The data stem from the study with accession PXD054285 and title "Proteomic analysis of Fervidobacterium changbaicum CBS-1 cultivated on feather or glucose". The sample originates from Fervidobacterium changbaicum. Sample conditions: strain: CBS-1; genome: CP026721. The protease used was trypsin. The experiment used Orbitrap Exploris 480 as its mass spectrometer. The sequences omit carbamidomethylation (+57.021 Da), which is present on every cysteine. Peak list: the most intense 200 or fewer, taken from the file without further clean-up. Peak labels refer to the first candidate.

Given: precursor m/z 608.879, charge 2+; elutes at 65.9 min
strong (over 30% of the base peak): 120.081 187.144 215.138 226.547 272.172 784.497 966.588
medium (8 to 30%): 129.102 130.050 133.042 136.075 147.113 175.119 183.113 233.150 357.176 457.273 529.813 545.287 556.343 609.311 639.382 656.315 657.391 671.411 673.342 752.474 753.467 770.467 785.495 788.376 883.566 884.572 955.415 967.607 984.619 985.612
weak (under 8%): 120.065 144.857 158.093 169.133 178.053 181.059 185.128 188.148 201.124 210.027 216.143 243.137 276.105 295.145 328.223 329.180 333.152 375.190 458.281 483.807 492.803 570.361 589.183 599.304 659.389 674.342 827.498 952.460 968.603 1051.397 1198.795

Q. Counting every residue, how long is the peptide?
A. Number of residues: 12.

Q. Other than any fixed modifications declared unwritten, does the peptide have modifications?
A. None to report.

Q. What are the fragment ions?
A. y1 120.065, y2 233.150, b2 215.138, b3 328.223, b6 570.361, b7 671.411, b8 784.497, b9 883.566, b10 984.619, b10^2 492.803, b10-H2O 966.588, b10-H2O^2 483.807, a2 187.144, internal GGTL 329.180, a2+i 188.148, b2+i 216.143, b8+i 785.495, b9+i 884.572

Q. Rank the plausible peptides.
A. TLIKGGTLVTIT
Confidence in the match: 99%

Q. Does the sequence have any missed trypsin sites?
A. Yes, 1; the enzyme did not cut after K4.

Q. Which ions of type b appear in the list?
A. b2, b3, b6, b7, b8, b9 and b10.

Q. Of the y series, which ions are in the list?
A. y1 and y2.